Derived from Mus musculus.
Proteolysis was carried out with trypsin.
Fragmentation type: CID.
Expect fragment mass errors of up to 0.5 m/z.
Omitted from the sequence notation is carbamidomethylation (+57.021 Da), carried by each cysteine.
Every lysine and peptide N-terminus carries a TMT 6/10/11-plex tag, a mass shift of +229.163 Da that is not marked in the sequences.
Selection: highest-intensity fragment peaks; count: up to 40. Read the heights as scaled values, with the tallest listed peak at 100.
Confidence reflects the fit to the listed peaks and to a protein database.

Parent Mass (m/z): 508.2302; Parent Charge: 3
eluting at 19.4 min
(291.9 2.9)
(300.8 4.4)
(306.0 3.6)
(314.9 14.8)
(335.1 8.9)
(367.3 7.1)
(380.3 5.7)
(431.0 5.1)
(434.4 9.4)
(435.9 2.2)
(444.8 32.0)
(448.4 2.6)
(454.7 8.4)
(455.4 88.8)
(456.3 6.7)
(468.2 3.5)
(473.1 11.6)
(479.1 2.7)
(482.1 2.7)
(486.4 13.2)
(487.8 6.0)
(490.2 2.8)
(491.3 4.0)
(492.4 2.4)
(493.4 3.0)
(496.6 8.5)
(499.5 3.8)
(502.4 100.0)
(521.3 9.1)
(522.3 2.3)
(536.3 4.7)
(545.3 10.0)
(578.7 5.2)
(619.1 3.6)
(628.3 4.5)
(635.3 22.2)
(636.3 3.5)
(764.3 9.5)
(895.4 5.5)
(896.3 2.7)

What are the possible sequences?
HTCMENSVCR 99%

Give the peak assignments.
- b3²⁺, 314.9
- y2, 335.1
- b1, 367.3
- b4²⁺, 380.3
- y3, 434.4
- b5²⁺, 444.8
- y7²⁺, 448.4
- precursor-H2O³⁺, 502.4
- y4, 521.3
- y4+i, 522.3
- b7-H2O²⁺, 536.3
- b7²⁺, 545.3
- y9²⁺, 578.7
- b3, 628.3
- y5, 635.3
- y5+i, 636.3
- y6, 764.3
- y7, 895.4
- y7+i, 896.3

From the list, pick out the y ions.
y2, y3, y4, y5, y6, y7 and y9.

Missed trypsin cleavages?
There are none.

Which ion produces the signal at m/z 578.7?
That peak, m/z 578.7, is y9²⁺: the last 9 residues (TCMENSVCR), charge 2+.

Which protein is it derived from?
Protein kinase C-binding protein NELL2 (Nell2, Q61220), residues 408 to 417.